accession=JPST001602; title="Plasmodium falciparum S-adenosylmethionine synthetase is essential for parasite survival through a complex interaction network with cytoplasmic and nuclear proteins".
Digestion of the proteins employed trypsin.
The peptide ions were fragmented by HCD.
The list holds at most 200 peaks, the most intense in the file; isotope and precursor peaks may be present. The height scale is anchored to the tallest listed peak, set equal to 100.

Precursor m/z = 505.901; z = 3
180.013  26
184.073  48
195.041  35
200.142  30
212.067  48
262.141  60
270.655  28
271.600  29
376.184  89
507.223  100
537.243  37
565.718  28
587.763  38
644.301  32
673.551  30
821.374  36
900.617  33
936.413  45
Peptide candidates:
1. NNITHDSNIMNDK | 99%
Molecular formula: C60H98N20O24S
Monoisotopic mass: 1514.6784 Da
Share of listed intensity explained: 45%
Backbone bonds with an ion: 6 of 12
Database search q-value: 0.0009
Fragment annotation: y2 = 262.141, y3 = 376.184, y8 = 936.413, y9(2+) = 537.243, y10(2+) = 587.763, y11(2+) = 644.301, b2-NH3 = 212.067